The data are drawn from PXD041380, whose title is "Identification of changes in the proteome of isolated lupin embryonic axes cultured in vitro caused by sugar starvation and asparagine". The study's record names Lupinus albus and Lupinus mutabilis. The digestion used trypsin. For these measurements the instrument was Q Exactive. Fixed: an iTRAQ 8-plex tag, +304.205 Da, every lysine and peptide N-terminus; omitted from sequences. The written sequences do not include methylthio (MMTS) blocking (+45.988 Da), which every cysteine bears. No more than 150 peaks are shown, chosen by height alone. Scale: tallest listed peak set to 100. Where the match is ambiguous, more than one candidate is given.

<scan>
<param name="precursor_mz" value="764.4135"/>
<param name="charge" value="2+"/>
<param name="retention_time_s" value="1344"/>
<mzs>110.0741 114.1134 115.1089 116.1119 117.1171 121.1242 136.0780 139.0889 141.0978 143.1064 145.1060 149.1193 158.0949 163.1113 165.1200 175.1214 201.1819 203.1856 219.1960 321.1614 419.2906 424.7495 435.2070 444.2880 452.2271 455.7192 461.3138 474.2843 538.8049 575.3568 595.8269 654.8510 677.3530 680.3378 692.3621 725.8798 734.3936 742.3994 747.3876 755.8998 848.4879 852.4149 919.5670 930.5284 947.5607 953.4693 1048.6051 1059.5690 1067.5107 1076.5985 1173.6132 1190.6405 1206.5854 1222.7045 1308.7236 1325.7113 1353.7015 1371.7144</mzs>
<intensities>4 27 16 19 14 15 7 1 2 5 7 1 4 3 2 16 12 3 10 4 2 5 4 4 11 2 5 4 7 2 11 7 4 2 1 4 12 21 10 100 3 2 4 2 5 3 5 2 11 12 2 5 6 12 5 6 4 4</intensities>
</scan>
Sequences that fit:
  RNTTAVENYR (very strong)
Theoretical neutral mass: 1526.8108 Da
Mass error: +1.1 ppm
Matched intensity: 67%
Backbone bonds with an ion: 8 of 9
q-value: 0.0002
Protein match: pyruvate decarboxylase (Lalb_Chr18g0059191, A0A6A4P851)
Protein positions: 350-359
Measured neutral mass: 1526.812 Da
Residues whose order the peaks leave open: T4-A5
Labelled peaks: reporter ion at 114.1134; reporter ion at 115.1089; reporter ion at 116.1119; reporter ion at 117.1171; imm Y at 136.0780; y(1)-17 at 158.0949; y(1) at 175.1214; y(2)-17 at 321.1614; b(5)^2 at 424.7495; y(3) at 452.2271; b(1) at 461.3138; b(6)^2 at 474.2843; b(7)^2 at 538.8049; b(2) at 575.3568; b(8)^2 at 595.8269; b(9)^2 at 677.3530; y(5) at 680.3378; prec-17^2 at 755.8998; b(5) at 848.4879; y(7) at 852.4149; a(6) at 919.5670; b(6)-17 at 930.5284; b(6) at 947.5607; y(8) at 953.4693; a(7) at 1048.6051; b(7)-17 at 1059.5690; y(9) at 1067.5107; b(7) at 1076.5985; b(8)-17 at 1173.6132; b(8) at 1190.6405; a(9) at 1325.7113; b(9) at 1353.7015